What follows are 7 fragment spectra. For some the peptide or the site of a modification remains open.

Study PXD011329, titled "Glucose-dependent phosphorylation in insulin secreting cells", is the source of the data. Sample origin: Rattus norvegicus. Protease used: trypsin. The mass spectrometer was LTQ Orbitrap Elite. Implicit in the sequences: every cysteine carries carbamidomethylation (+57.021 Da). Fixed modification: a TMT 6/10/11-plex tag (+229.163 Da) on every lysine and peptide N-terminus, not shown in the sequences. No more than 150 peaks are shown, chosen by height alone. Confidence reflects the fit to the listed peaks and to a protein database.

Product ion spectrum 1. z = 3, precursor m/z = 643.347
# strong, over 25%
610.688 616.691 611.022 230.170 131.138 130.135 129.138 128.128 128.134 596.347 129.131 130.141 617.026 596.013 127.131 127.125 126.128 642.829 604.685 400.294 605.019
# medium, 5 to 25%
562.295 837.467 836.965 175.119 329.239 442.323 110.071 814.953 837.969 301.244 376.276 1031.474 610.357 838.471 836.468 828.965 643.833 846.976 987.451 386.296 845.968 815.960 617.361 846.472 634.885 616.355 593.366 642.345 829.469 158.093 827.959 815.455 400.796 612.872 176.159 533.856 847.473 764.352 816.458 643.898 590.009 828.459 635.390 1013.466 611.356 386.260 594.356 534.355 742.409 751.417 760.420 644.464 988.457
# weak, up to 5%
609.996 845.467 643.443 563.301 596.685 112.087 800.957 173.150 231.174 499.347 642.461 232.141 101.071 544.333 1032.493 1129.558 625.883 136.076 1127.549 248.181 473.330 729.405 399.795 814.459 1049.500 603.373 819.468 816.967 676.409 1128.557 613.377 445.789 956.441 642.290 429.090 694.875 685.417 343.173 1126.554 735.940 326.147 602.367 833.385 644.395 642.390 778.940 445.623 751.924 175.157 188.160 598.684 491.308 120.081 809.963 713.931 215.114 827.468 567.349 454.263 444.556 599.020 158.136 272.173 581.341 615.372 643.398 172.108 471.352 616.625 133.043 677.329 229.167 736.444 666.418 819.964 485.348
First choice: VIKPTS[+79.9663]SDTTQGR (highly likely)
Chemical formula: C73[13C]8H141N20[15N]2O29P
Calculated mass: 1927.0182 Da
Intensity explained: 52%
Peak annotations: Q immonium = 101.071, R-NH3 immonium = 112.087, tag reporter = 126.128, tag reporter = 127.125, tag reporter = 127.131, tag reporter = 128.128, tag reporter = 128.134, tag reporter = 129.131, tag reporter = 129.138, tag reporter = 130.135, tag reporter = 130.141, tag reporter = 131.138, y1-NH3 = 158.093, y1 = 175.119, y2-NH3 = 215.114, intact tag = 230.170, intact tag 13C = 231.174, y2 = 232.141, a1 = 301.244, b1 = 329.239, y3-NH3 = 343.173, b3²⁺ = 400.294, b3²⁺ 13C = 400.796, b2 = 442.323, b5²⁺ = 499.347, b6-H3PO4²⁺ = 533.856, b6-H3PO4²⁺ 13C = 534.355, y5 = 562.295, y5 13C = 563.301, precursor-H3PO4³⁺ = 610.688, precursor-H3PO4³⁺ 13C = 611.022, precursor-H3PO4³⁺ 13C2 = 611.356, b8-H3PO4²⁺ = 634.885, b8-H3PO4²⁺ 13C = 635.390, y11-H3PO4²⁺ = 694.875, y12-H3PO4²⁺ = 751.417, y12-H3PO4²⁺ 13C = 751.924, y7 = 764.352, y10-H3PO4 = 1031.474

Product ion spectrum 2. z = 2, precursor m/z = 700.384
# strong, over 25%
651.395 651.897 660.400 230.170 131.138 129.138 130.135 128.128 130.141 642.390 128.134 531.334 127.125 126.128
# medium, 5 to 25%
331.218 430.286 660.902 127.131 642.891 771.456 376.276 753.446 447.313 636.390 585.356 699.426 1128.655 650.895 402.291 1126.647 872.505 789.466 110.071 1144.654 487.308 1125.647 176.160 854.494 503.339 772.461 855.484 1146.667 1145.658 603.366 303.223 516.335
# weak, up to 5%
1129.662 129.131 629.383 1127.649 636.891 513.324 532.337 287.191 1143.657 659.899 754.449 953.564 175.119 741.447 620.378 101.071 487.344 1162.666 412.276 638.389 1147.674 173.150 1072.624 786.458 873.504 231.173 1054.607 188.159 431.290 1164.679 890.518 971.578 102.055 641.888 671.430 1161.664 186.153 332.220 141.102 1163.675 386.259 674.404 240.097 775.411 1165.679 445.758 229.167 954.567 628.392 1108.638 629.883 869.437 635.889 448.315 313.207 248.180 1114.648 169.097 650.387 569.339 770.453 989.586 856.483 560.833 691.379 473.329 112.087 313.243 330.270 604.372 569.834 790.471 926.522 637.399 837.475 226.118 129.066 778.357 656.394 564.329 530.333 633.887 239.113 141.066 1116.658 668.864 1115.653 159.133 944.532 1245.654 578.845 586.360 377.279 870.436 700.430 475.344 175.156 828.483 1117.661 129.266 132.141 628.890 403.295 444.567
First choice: TVTPASS[+79.9663]AK (almost certain)
Chemical formula: C52[13C]8H105N12[15N]2O21P
Calculated mass: 1398.7525 Da
Intensity explained: 64%
Peak annotations: tag reporter = 126.128, tag reporter = 127.125, tag reporter = 127.131, tag reporter = 128.128, tag reporter = 128.134, tag reporter = 129.131, tag reporter = 129.138, tag reporter = 130.135, tag reporter = 130.141, tag reporter = 131.138, tag reporter 13C = 132.141, int PA-CO = 141.102, int PA = 169.097, intact tag = 230.170, intact tag 13C = 231.173, a1 = 303.223, b1 = 331.218, b1 13C = 332.220, y1 = 376.276, y1 13C = 377.279, a2 = 402.291, a2 13C = 403.295, b2-H2O = 412.276, b2 = 430.286, b2 13C = 431.290, y2 = 447.313, y2 13C = 448.315, a3 = 503.339, b3-H2O = 513.324, y3-H3PO4 = 516.335, b3 = 531.334, b3 13C = 532.337, y4-H3PO4 = 603.366, y4-H3PO4 13C = 604.372, b4 = 628.392, precursor-H3PO4²⁺ = 651.395, precursor-H3PO4²⁺ 13C = 651.897, y5-H3PO4 = 674.404, precursor-H2O²⁺ = 691.379, y6-H3PO4 = 771.456, y6-H3PO4 13C = 772.461, b6 = 786.458, b7-H3PO4 = 855.484, b7-H3PO4 13C = 856.483, y6 = 869.437, y6 13C = 870.436, y7-H3PO4 = 872.505, y7-H3PO4 13C = 873.504, b8-H3PO4 = 926.522, y8-H3PO4 = 971.578

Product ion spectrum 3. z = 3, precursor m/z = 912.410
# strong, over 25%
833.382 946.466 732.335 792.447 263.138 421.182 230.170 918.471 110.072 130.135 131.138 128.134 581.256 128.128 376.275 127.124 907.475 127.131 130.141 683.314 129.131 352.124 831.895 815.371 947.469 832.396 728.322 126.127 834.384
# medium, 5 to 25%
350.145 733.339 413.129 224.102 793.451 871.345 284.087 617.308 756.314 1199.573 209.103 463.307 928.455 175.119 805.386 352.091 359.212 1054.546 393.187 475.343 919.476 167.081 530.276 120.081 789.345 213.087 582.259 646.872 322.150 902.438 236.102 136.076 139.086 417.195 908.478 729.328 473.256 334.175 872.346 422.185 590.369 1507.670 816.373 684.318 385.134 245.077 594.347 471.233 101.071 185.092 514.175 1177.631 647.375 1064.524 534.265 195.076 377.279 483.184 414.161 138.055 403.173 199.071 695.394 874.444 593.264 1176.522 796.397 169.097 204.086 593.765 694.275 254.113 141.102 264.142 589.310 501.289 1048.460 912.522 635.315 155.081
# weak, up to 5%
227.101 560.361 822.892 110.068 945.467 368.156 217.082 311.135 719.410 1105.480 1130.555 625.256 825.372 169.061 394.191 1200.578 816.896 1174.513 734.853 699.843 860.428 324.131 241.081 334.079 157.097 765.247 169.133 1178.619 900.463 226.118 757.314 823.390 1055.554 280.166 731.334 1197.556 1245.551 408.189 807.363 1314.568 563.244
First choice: ENGSDTLPSSPGSGDQT[+79.9663]LPDHAPF (about even) or ENGSDTLPSS[+79.9663]PGSGDQTLPDHAPF (less likely) or ENGSDTLPSSPGS[+79.9663]GDQTLPDHAPF (less likely)
The doubt is over which residue is modified.
Peak annotations (best match): Q immonium = 101.071, H immonium = 110.072, F immonium = 120.081, tag reporter = 126.127, tag reporter = 127.124, tag reporter = 127.131, tag reporter = 128.128, tag reporter = 128.134, tag reporter = 129.131, tag reporter = 130.135, tag reporter = 130.141, tag reporter = 131.138, intact tag = 230.170, y2 = 263.138, y2 13C = 264.142, int DHA = 324.131, y3 = 334.175, int PDH = 350.145, b1 = 359.212, int PGSGD = 414.161, int SDTL = 417.195, int PDHA = 421.182, int PDHA 13C = 422.185, y4 = 471.233, b2 = 473.256, b3 = 530.276, a4 = 589.310, b4 = 617.308, y6 = 683.314, y6 13C = 684.318, b5 = 732.335, b5 13C = 733.339, y7 = 796.397, a6 = 805.386, b6-H2O = 815.371, b6-H2O 13C = 816.373, b6 = 833.382, b6 13C = 834.384, a7 = 918.471, a7 13C = 919.476, b7-H2O = 928.455, b7 = 946.466, b7 13C = 947.469, b9 = 1130.555, b10-H2O = 1199.573, b10-H2O 13C = 1200.578, y15-H3PO4 = 1507.670

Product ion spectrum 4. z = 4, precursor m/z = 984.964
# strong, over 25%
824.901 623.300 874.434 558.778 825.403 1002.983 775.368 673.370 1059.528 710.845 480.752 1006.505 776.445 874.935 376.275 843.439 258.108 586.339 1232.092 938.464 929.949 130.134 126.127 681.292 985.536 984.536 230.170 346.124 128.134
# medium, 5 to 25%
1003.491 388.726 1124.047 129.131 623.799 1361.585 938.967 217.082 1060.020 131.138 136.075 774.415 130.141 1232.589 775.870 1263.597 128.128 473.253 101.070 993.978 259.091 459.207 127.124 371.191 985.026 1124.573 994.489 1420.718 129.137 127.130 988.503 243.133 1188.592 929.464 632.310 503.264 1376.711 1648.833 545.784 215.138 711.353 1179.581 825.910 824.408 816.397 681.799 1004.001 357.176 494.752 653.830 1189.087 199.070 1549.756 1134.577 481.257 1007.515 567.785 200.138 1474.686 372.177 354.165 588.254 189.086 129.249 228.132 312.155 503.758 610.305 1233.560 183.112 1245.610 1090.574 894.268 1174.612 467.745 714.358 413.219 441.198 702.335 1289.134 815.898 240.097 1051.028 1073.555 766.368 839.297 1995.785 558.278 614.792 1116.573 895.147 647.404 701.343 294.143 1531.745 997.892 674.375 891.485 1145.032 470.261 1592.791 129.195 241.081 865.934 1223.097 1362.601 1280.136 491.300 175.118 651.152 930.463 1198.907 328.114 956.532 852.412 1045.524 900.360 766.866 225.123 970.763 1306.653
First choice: QDLSTS[+79.9663]YQELSEELEQVVENSEQADERDK (highly likely)
Chemical formula: C155[13C]8H261N40[15N]2O68P
Calculated mass: 3935.8203 Da
Intensity explained: 70%
Peak annotations: Q immonium = 101.070, tag reporter = 126.127, tag reporter = 127.124, tag reporter = 127.130, tag reporter = 128.128, tag reporter = 128.134, tag reporter = 129.131, tag reporter = 129.137, tag reporter = 130.134, tag reporter = 130.141, tag reporter = 131.138, Y immonium = 136.075, int ST = 189.086, int SE-H2O = 199.070, int QV-CO = 200.138, int EL-CO = 215.138, int SE = 217.082, int EL-H2O = 225.123, int QV = 228.132, intact tag = 230.170, int QE-H2O = 240.097, int EE-H2O = 241.081, int EL = 243.133, int QE = 258.108, int EE = 259.091, int SEE-H2O = 328.114, int SEE = 346.124, int EEL-H2O = 354.165, int EQV = 357.176, int QEL = 371.191, int EEL = 372.177, y1 = 376.275, y4²⁺ = 388.726, int ELSE = 459.207, int LEQV = 470.261, b2 = 473.253, y2 = 491.300, y7²⁺ = 545.784, b3 = 586.339, y8²⁺ = 610.305, y3 = 647.404, y9²⁺ = 653.830, b4 = 673.370, b4 13C = 674.375, y10-NH3²⁺ = 702.335, y10²⁺ = 710.845, y10²⁺ 13C = 711.353, y11-H2O²⁺ = 766.368, y11-H2O²⁺ 13C = 766.866, b5 = 774.415, y11²⁺ = 775.368, y11²⁺ 13C = 775.870, y4 = 776.445, y12-H2O²⁺ = 815.898, y12-NH3²⁺ = 816.397, y12²⁺ = 824.901, y12²⁺ 13C = 825.403, y12²⁺ 13C2 = 825.910, b6-H3PO4 = 843.439, y13-NH3²⁺ = 865.934, y13²⁺ = 874.434, y13²⁺ 13C = 874.935, y5 = 891.485, y14-H2O²⁺ = 929.464, y14-NH3²⁺ = 929.949, y14²⁺ = 938.464, y14²⁺ 13C = 938.967, y15-H2O²⁺ = 993.978, y15-H2O²⁺ 13C = 994.489, y15²⁺ = 1002.983, y15²⁺ 13C = 1003.491, y15²⁺ 13C2 = 1004.001, b7-H3PO4 = 1006.505, b7-H3PO4 13C = 1007.515, y16-NH3²⁺ = 1051.028, y16²⁺ = 1059.528, y16²⁺ 13C = 1060.020, y7-NH3 = 1073.555, y7 = 1090.574, y17²⁺ = 1124.047, b8-H3PO4 = 1134.577, y18-H2O²⁺ = 1179.581, y19-H2O²⁺ = 1223.097, y19²⁺ = 1232.092, y19²⁺ 13C = 1232.589, b9-H3PO4 = 1263.597, y9 = 1306.653, b9 = 1361.585, b10 = 1474.686

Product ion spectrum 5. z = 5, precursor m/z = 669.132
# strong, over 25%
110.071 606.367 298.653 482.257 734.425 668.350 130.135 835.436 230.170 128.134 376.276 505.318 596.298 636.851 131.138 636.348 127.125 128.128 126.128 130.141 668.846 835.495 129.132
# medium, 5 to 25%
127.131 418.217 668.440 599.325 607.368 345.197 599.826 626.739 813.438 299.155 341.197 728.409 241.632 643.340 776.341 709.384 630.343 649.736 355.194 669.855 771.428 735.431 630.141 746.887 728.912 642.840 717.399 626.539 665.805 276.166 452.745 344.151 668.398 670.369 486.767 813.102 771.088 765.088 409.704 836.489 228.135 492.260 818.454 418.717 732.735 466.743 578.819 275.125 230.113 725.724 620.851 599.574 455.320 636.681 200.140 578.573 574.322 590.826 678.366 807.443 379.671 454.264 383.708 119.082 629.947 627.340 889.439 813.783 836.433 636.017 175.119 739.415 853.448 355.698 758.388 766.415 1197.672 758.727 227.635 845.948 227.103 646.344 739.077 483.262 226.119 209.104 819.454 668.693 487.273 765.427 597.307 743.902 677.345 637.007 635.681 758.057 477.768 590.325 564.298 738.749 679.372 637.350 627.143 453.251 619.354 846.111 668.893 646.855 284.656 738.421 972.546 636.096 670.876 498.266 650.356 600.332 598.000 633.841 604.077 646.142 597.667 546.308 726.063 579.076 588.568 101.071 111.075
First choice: DHNLGS[+79.9663]PPKS[+79.9663]PTHASPQHTQTEK (highly likely)
Chemical formula: C129[13C]12H226N37[15N]3O49P2
Calculated mass: 3340.6211 Da
Intensity explained: 57%
Peak annotations: Q immonium = 101.071, H immonium = 110.071, H immonium 13C = 111.075, tag reporter = 126.128, tag reporter = 127.125, tag reporter = 127.131, tag reporter = 128.128, tag reporter = 128.134, tag reporter = 129.132, tag reporter = 130.135, tag reporter = 130.141, tag reporter = 131.138, int NL-CO = 200.140, int HA = 209.104, int PQ = 226.119, int NL = 228.135, int TQ = 230.113, intact tag = 230.170, b2²⁺ = 241.632, b3²⁺ = 298.653, b3²⁺ 13C = 299.155, b1 = 345.197, b4²⁺ = 355.194, b4²⁺ 13C = 355.698, y1 = 376.276, b5²⁺ = 383.708, b6-H3PO4²⁺ = 418.217, b6-H3PO4²⁺ 13C = 418.717, a2 = 454.264, int PK = 455.320, b7-H3PO4²⁺ = 466.743, y6-H2O²⁺ = 477.768, b2 = 482.257, b2 13C = 483.262, y6²⁺ = 486.767, y6²⁺ 13C = 487.273, y11³⁺ = 498.266, y2 = 505.318, y13³⁺ = 564.298, y8-H2O²⁺ = 590.325, y8-H2O²⁺ 13C = 590.826, b3 = 596.298, b3 13C = 597.307, y8²⁺ = 599.325, y8²⁺ 13C = 599.826, y8²⁺ 13C2 = 600.332, y3 = 606.367, y3 13C = 607.368, y9-H2O²⁺ = 633.841, y9²⁺ = 642.840, y9²⁺ 13C = 643.340, y10²⁺ = 678.366, b4 = 709.384, y4-NH3 = 717.399, y4 = 734.425, y4 13C = 735.431, y11²⁺ = 746.887, b5 = 766.415, y5-NH3 = 818.454, y5-NH3 13C = 819.454, b6-H3PO4 = 835.436, b6-H3PO4 13C = 836.433, y13²⁺ = 845.948

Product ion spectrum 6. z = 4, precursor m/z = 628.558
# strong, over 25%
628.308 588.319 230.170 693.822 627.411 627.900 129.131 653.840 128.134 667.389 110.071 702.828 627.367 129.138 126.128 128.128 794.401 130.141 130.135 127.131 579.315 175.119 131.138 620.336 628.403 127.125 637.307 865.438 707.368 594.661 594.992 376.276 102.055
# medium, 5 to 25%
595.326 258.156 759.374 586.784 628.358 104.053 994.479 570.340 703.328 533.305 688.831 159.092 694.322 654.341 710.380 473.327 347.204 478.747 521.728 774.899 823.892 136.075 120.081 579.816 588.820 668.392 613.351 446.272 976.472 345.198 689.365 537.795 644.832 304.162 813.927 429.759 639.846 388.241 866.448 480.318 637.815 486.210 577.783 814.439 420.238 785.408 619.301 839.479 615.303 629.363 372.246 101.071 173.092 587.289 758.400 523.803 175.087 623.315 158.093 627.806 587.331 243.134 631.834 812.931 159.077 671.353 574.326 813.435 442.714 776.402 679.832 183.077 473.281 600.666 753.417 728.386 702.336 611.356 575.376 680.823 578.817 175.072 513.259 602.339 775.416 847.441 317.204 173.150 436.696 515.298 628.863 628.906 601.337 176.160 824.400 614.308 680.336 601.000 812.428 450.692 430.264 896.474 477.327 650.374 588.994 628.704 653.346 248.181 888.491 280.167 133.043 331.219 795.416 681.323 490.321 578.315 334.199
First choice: SKS[+79.9663]DSETMIEASSSSVATR (more likely than not) or S[+79.9663]KSDSETMIEASSSSVATR (less likely)
The doubt is over which residue is modified.
Peak annotations (best match): E immonium = 102.055, M immonium = 104.053, tag reporter = 126.128, tag reporter = 127.125, tag reporter = 127.131, tag reporter = 128.128, tag reporter = 128.134, tag reporter = 129.131, tag reporter = 129.138, tag reporter = 130.135, tag reporter = 130.141, tag reporter = 131.138, y1-NH3 = 158.093, int AS = 159.077, int AT = 173.092, int SS = 175.072, y1 = 175.119, intact tag = 230.170, int IE = 243.134, y2-H2O = 258.156, b1 = 317.204, y3 = 347.204, b3-H3PO4²⁺ = 372.246, b4-H3PO4²⁺ = 429.759, b4-H3PO4²⁺ 13C = 430.264, y4 = 446.272, b4²⁺ = 478.747, b5-H2O²⁺ = 513.259, y5-H2O = 515.298, y5 = 533.305, b6-H3PO4²⁺ = 537.795, b6-H2O²⁺ = 577.783, b6²⁺ = 586.784, b6²⁺ 13C = 587.289, b7-H3PO4²⁺ = 588.319, b7-H3PO4²⁺ 13C = 588.820, y6 = 620.336, b7²⁺ = 637.307, b8-H3PO4²⁺ = 653.840, b8-H3PO4²⁺ 13C = 654.341, y7-H2O = 689.365, b8-H2O²⁺ = 693.822, b8-H2O²⁺ 13C = 694.322, b8²⁺ = 702.828, b8²⁺ 13C = 703.328, y7 = 707.368, b9-H3PO4²⁺ = 710.380, b9²⁺ = 759.374, b10-H3PO4²⁺ = 774.899, y8 = 794.401, b10²⁺ = 823.892, b10²⁺ 13C = 824.400, y9 = 865.438, y9 13C = 866.448, y10-H2O = 976.472, y10 = 994.479

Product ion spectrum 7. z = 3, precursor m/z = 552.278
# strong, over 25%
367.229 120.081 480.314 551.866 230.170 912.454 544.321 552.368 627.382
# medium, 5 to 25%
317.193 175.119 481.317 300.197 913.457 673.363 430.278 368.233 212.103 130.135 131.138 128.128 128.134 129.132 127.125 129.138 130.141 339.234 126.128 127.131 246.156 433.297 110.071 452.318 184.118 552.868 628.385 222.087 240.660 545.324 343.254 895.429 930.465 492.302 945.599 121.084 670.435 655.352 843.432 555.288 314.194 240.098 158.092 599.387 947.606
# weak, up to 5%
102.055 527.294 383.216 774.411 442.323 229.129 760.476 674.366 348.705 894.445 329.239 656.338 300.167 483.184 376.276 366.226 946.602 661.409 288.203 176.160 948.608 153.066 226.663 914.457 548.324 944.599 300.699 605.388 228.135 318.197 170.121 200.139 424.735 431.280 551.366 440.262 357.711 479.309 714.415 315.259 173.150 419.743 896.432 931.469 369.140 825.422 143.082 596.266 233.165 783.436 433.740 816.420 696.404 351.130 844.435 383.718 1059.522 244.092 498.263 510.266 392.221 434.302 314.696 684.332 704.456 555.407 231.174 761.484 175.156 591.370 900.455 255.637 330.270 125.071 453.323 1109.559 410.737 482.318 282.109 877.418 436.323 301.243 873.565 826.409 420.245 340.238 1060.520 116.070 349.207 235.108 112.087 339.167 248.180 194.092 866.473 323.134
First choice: HLFSS[+79.9663]TENLAAR (highly likely)
Chemical formula: C66[13C]4H113N19[15N]O24P
Calculated mass: 1653.8079 Da
Intensity explained: 66%
Peak annotations: E immonium = 102.055, H immonium = 110.071, R-NH3 immonium = 112.087, F immonium = 120.081, F immonium 13C = 121.084, tag reporter = 126.128, tag reporter = 127.125, tag reporter = 127.131, tag reporter = 128.128, tag reporter = 128.134, tag reporter = 129.132, tag reporter = 129.138, tag reporter = 130.135, tag reporter = 130.141, tag reporter = 131.138, int AA = 143.082, y1-NH3 = 158.092, y1 = 175.119, b1²⁺ = 184.118, int NL-CO = 200.139, int NL = 228.135, y2-NH3 = 229.129, intact tag = 230.170, intact tag 13C = 231.174, int FS = 235.108, b2²⁺ = 240.660, int EN = 244.092, y2 = 246.156, y3-NH3 = 300.167, b3²⁺ = 314.194, b3²⁺ 13C = 314.696, y3 = 317.193, y3 13C = 318.197, a1 = 339.234, a1 13C = 340.238, b4-H2O²⁺ = 348.705, b4-H2O²⁺ 13C = 349.207, b4²⁺ = 357.711, b1 = 367.229, b1 13C = 368.233, b5-H3PO4²⁺ = 392.221, y4 = 430.278, y4 13C = 431.280, a2 = 452.318, a2 13C = 453.323, b2 = 480.314, b2 13C = 481.317, b2 13C2 = 482.318, y5-NH3 = 527.294, y5 = 544.321, y5 13C = 545.324, a3 = 599.387, b3 = 627.382, b3 13C = 628.385, y6-H2O = 655.352, y6-NH3 = 656.338, y6 = 673.363, y6 13C = 674.366, b4-H2O = 696.404, b4 = 714.415, y7 = 774.411, b5-H3PO4 = 783.436, y8-H3PO4 = 843.432, y8-H3PO4 13C = 844.435, y9-H3PO4 = 930.465, y9-H3PO4 13C = 931.469